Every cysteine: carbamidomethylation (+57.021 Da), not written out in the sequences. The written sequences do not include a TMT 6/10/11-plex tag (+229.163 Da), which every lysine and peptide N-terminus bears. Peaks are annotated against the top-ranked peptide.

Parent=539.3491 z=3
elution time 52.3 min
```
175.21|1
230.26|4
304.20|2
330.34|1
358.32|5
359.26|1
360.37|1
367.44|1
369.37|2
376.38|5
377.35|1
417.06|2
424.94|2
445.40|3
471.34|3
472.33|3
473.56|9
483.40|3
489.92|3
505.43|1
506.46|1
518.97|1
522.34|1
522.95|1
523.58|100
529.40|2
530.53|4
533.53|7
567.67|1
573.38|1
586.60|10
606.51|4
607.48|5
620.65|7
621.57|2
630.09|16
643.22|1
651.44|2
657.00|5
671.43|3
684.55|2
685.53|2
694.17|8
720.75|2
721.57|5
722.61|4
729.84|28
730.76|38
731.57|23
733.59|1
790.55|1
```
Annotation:
mz,ion
376.38,y1 +K
473.56,y4^2+ +LVK
586.60,y6^2+ +PE
630.09,y7^2+ +S
445.40,b2 +QS
671.43,b4 +PE
533.53,precursor-H2O^3+
377.35,y1 isotope
Plausible peptides:
1. QSPELVKK - 0.99
Chemical formula: C65[13C]12H133N14[15N]3O19
Monoisotopic mass: 1615.0277 Da
Precursor error: -1.4 ppm
Bond coverage: 4 of 7
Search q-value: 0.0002
Protein: Protein OS-9 (OS9, Q13438)
Species: Homo sapiens

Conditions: Species sampled: Homo sapiens. The peptides result from digestion with trypsin. Mass spectrometer: Orbitrap Fusion Lumos. Fragmentation method: CID. Fragments were measured at unit resolution, so match them within 0.5 m/z.